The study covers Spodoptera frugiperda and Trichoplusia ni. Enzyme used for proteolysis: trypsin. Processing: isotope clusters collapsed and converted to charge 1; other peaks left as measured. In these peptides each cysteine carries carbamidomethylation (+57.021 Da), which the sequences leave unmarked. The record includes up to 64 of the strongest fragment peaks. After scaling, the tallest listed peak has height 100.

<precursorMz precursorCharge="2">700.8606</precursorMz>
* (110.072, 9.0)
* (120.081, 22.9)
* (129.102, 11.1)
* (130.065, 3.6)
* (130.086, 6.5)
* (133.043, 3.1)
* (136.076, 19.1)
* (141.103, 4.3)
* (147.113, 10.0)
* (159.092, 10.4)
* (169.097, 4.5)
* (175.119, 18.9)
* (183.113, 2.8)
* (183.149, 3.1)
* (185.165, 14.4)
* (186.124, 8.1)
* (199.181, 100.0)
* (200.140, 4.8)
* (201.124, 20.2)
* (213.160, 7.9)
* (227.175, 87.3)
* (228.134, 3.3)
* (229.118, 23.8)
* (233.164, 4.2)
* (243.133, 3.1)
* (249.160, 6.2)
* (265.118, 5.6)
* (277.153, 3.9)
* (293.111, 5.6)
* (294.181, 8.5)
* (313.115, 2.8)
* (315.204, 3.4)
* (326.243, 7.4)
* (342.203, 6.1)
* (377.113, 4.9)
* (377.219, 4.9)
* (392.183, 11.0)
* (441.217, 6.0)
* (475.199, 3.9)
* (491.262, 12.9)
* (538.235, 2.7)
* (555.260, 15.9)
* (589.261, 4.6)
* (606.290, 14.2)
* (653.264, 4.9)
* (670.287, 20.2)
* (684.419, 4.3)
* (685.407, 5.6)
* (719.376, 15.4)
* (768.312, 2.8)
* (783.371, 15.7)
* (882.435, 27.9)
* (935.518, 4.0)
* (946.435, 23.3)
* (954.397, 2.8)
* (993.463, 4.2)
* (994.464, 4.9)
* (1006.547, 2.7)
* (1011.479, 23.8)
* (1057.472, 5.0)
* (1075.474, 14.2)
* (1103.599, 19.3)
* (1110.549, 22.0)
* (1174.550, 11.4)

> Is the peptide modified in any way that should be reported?
Yes; oxidation on M9.

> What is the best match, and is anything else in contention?
LLVEYIDNM[Oxidation]FK
Confidence: confident, 99%
Also possible: none

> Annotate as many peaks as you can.
* 199.181 = a2
* 227.175 = b2
* 882.435 = y7-CH4SO
* 1011.479 = y8-CH4SO
* 229.118 = int. VE
* 946.435 = y7
* 120.081 = immonium F
* 1110.549 = y9-CH4SO
* 201.124 = int. VE-CO
* 670.287 = y5
* 136.076 = immonium Y
* 555.260 = y4
* 783.371 = y6
* 719.376 = y6-CH4SO
* 185.165 = int. LV-CO
* 606.290 = y5-CH4SO
* 1075.474 = y8
* 491.262 = y4-CH4SO
* 1174.550 = y9
* 129.102 = y1-H2O
* 392.183 = int. VEY
* 147.113 = y1
* 294.181 = y2
* 213.160 = int. LV
* 326.243 = b3
* 130.086 = y1-NH3
* 342.203 = int. LVE
* 441.217 = y3
* 265.118 = int. EY-CO
* 293.111 = int. EY
* 1057.472 = y8-H2O
* 377.113 = int. DNM[Oxidation]
* 653.264 = y5-NH3
* 377.219 = y3-CH4SO
* 277.153 = y2-NH3